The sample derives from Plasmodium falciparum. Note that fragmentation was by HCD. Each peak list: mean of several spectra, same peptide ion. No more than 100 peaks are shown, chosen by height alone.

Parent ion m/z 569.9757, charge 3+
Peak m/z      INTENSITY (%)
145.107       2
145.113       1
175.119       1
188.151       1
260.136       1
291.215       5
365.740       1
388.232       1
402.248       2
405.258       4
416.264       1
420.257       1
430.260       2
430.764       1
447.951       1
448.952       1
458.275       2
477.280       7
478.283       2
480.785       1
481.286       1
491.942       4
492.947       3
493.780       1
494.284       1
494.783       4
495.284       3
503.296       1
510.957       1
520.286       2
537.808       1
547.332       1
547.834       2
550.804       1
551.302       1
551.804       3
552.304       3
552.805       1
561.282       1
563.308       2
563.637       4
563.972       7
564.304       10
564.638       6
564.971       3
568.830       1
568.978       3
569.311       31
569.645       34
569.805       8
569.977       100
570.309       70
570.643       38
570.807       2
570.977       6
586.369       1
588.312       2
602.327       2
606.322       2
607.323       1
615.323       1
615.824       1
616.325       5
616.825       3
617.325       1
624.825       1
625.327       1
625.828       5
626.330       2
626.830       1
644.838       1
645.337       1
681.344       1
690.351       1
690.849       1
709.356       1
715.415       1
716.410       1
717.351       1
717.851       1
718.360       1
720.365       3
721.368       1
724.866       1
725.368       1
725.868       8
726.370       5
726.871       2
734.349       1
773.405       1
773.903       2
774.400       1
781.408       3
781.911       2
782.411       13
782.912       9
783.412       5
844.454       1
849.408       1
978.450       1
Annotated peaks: y1 +K(+144.10) 291.22, y2 +E 420.26, y3 +G 477.28, y4 +E 606.32, y5 +N 720.37, y6 +E 849.41, y7 +E 978.45, y8^2 +K(+144.10) 625.83, y9^2 +E 690.35, y10^2 +A 725.87, b3 +(+144.10)-LAE 458.28, b4^2 +K(+144.10) 365.74, b5^2 +E 430.26, b6^2 +E 494.78, b7^2 +N 551.80, b8^2 +E 616.33, b9^2 +G 644.84, b10^2 +E 709.36, y2-H2O 402.25, y4-H2O 588.31, y9-H2O^2 681.34, y10-NH3^2 717.35, precursor-H2O^3 563.97, precursor-NH3^3 564.30, precursor^3 569.98, internal AEK(+144.10)E 602.33, internal K(+144.10)EEN 645.34, intact tag 145.11, b5^2 isotope 430.76, y3 isotope 478.28, b6^2 isotope 495.28, b7^2 isotope 552.30, b7^2 2nd isotope 552.81, precursor-NH3^3 isotope 564.64, precursor-NH3^3 2nd isotope 564.97, precursor^3 isotope 570.31, precursor^3 2nd isotope 570.64, precursor^3 3rd isotope 570.98, y4 isotope 607.32, b8^2 isotope 616.83, b8^2 2nd isotope 617.33, y8^2 isotope 626.33, y8^2 2nd isotope 626.83, y9^2 isotope 690.85, y10-NH3^2 isotope 717.85, y10-NH3^2 2nd isotope 718.36, y5 isotope 721.37, y10^2 isotope 726.37, y10^2 2nd isotope 726.87
Sequence: (+144.10)-LAEK(+144.10)EENEGEK(+144.10)
Estimated probability: 99%
PTMs: an iTRAQ 4-plex tag on the N-terminus, an iTRAQ 4-plex tag on K4 and an iTRAQ 4-plex tag on K11
Theoretical neutral mass: 1706.9052 Da
Share of listed intensity explained: 67%
Bond coverage: 10 of 10
Stretches of unproven order: none